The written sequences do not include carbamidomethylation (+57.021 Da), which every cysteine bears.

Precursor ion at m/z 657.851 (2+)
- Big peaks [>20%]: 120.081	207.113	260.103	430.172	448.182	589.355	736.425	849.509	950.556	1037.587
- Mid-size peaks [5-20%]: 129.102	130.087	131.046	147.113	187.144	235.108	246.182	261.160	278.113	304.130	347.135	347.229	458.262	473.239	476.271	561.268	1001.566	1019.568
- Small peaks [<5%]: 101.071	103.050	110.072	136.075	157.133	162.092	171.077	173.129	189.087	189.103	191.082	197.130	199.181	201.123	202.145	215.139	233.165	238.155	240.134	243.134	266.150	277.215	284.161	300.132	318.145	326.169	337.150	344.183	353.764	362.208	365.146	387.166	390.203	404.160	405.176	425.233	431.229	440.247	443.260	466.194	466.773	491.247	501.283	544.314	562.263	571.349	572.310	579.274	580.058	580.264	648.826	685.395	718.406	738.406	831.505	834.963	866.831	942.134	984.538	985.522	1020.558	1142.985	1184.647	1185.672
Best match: (carb)-SFSTLFLETVK
Match confidence: 0.99
Elemental formula: C61H95N13O19; Matched intensity: 82%; From protein: Centromere protein C (CENPC, Q03188); Protein positions: 261-271; Organism: Homo sapiens; Order not fixed by the main ion series: none
Identified fragments:
mz,ion
147.113,y1
246.182,y2
347.229,y3
476.271,y4
589.355,y5
736.425,y6
849.509,y7
950.556,y8
1037.587,y9
1184.647,y10
131.046,b1
278.113,b2
365.146,b3
466.194,b4
579.274,b5
129.102,y1-H2O
130.087,y1-NH3
458.262,y4-H2O
571.349,y5-H2O
718.406,y6-H2O
831.505,y7-H2O
466.773,y8-H2O^2
1019.568,y9-H2O
1020.558,y9-NH3
260.103,b2-H2O
347.135,b3-H2O
448.182,b4-H2O
561.268,b5-H2O
103.050,a1
337.150,a3
171.077,internal ST-H2O
173.129,internal TV-CO
187.144,internal TL-CO
189.087,internal ST
197.130,internal TL-H2O
201.123,internal TV
207.113,internal FS-CO
215.139,internal TL
233.165,internal LF-CO
235.108,internal FS
243.134,internal LE
261.160,internal LF
326.169,internal LET-H2O
344.183,internal LET
362.208,internal TLF
390.203,internal FLE
491.247,internal FLET
120.081,imm(F)

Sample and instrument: Derived from Homo sapiens. Sample conditions: strain: U2OS; treatment: hydroxyurea; time: 24 h; extract: His10-SUMO-2 conjugate purification (denaturing). Enzymatic digestion was performed using trypsin. Fragmentation method: HCD.